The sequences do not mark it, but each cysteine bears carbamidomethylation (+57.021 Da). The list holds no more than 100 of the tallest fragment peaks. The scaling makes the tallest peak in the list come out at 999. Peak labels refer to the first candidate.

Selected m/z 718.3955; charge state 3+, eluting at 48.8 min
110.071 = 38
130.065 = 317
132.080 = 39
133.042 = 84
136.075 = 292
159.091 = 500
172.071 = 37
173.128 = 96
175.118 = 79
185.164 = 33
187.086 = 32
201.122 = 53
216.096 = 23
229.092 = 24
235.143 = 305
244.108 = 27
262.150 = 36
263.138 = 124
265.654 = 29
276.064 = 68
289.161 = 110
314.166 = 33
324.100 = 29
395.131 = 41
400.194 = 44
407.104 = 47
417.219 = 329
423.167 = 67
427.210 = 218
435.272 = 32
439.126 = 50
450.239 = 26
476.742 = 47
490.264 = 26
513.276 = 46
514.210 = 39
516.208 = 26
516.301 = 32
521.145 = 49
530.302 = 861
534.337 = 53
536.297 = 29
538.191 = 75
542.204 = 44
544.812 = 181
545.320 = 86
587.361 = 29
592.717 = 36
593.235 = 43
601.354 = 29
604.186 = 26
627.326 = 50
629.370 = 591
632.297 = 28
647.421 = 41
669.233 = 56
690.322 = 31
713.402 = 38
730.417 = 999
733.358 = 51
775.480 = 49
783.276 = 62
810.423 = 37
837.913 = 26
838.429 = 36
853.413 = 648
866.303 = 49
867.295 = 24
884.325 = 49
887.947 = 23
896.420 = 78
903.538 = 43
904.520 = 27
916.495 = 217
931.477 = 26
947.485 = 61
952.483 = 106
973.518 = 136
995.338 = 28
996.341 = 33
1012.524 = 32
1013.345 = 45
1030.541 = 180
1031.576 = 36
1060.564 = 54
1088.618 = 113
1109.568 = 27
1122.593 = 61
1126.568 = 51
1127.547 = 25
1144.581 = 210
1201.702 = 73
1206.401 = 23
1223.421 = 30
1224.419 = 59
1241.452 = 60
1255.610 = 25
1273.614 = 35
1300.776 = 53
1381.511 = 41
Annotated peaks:
* 110.07 = immonium H
* 175.12 = y1
* 262.15 = y2
* 314.17 = y5²⁺
* 427.21 = y7²⁺
* 435.27 = b4
* 476.74 = y8²⁺
* 490.26 = y4
* 516.30 = b9²⁺
* 534.34 = b5
* 536.30 = b10-NH3²⁺
* 544.81 = b10²⁺
* 601.35 = b11²⁺
* 647.42 = b6
* 775.48 = b7
* 810.42 = y14²⁺
* 853.41 = y7
* 903.54 = b8
* 952.48 = y8
* 1088.62 = b10
* 1122.59 = y10
* 1201.70 = b11
* 1300.78 = b12
Top candidate: LALHVLQQQGLVPEHVESR
Assignment confidence: 99%
Molecular formula: C95H157N29O28; Calculated monoisotopic mass: 2152.1753 Da; Precursor mass error: -4.9 ppm; Intensity explained: 21%; Bonds covered: 13 of 18; Protein match: Dysferlin (DYSF, O75923); Protein positions: 1750-1768; Species: Homo sapiens; Observed mass: 2152.165 Da

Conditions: Biological source: Homo sapiens. Protease used: trypsin. Precursors were fragmented using HCD; instrument: Orbitrap Exploris 480.